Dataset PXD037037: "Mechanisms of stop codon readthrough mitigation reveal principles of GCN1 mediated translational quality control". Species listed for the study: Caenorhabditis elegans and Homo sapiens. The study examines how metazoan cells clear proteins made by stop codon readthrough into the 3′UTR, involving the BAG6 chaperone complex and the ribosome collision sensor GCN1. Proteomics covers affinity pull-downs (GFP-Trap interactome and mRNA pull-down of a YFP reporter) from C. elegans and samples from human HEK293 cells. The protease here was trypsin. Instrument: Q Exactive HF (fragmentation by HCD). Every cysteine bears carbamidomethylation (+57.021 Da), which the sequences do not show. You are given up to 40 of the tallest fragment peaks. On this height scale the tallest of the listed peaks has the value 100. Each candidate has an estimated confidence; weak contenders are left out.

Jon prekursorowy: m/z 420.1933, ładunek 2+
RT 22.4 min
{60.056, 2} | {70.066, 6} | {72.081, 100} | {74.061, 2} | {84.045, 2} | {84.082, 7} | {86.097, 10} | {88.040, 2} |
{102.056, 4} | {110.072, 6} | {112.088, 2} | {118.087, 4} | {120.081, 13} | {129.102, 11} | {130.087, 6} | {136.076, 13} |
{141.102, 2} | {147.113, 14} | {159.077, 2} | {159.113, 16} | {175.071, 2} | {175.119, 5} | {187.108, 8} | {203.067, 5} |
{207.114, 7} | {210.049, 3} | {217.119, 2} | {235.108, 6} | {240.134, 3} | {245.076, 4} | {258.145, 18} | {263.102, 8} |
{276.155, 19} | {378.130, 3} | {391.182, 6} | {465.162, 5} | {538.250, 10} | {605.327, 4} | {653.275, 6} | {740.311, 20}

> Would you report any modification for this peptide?
No.

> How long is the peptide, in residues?
It has 7 residues.

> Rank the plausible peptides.
VSDFDEK
How sure: 0.99

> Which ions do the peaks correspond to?
72.081 immonium V
84.045 immonium E-H2O
84.082 immonium K-NH3
88.040 immonium D
102.056 immonium E
120.081 immonium F
129.102 y1-H2O
130.087 y1-NH3
147.113 y1
159.113 a2
175.071 internal SD-CO
187.108 b2
203.067 internal SD
235.108 internal DF-CO
245.076 internal DE
258.145 y2-H2O
263.102 internal DF
276.155 y2
378.130 internal DFD
391.182 y3
465.162 internal SDFD
538.250 y4
653.275 y5
740.311 y6

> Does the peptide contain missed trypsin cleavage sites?
No.

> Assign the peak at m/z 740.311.
At m/z 740.311: y6, corresponding to the last 6 residues (SDFDEK), charge 1+.

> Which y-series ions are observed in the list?
y1, y2, y3, y4, y5 and y6.

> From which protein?
Probable NADH dehydrogenase [ubiquinone] iron-sulfur protein 2, mitochondrial (gas-1, Q93873, Caenorhabditis elegans), residues 61 to 67.